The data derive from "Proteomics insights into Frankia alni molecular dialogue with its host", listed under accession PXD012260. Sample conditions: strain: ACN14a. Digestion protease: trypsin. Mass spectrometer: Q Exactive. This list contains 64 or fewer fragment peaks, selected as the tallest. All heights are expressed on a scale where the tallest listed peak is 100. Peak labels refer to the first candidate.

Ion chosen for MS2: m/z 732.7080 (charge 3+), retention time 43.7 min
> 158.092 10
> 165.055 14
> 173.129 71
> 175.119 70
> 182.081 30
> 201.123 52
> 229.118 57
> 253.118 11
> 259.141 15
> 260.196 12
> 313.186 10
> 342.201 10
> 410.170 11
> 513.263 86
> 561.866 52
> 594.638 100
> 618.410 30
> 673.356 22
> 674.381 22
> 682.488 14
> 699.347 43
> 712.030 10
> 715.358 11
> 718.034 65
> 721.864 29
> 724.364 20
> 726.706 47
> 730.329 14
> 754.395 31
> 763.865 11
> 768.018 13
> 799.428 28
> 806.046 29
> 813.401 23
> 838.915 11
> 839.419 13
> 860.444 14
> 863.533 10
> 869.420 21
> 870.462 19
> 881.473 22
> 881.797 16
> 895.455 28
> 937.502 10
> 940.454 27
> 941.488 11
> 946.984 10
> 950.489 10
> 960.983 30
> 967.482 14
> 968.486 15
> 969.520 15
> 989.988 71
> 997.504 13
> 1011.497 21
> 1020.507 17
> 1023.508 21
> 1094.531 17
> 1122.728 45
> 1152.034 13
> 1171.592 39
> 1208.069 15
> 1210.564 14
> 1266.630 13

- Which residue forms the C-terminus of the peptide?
  Arginine, written R.

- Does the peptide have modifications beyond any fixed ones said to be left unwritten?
  No.

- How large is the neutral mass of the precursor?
  Using (m/z − 1.00728) × 3, the mass is 2195.102 Da.

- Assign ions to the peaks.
  * 175.119 = y1 +R
* 754.395 = y6
* 869.420 = y7 +D
* 513.263 = y8²⁺ +R
* 699.347 = y12²⁺
* 763.865 = y13²⁺ +E
* 813.401 = y14²⁺ +V
* 201.123 = b2 +TV
* 799.428 = b7
* 870.462 = b8 +A
* 1171.592 = b11 +VSD
* 721.864 = b13²⁺ +RD
* 838.915 = b15²⁺ +SF
* 895.455 = b16²⁺ +L
* 960.983 = b17²⁺ +M
* 1011.497 = b18²⁺ +T
* 158.092 = y1-NH3
* 259.141 = y2-NH3
* 1210.564 = y10-NH3
* 940.454 = y16-NH3²⁺
* 989.988 = y17-NH3²⁺
* 173.129 = a2
* 726.706 = precursor-H2O³⁺
* 229.118 = internal VE
* 839.419 = b15²⁺ 13C

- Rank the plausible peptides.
  TVVDRVEAVSDRDSFLMTR, probability 99%

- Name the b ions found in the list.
  b2, b7, b8, b11, b13, b15, b16, b17 and b18.

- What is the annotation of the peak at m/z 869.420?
  Identity of m/z 869.420: y7 - the last 7 residues (DSFLMTR), charge 1+.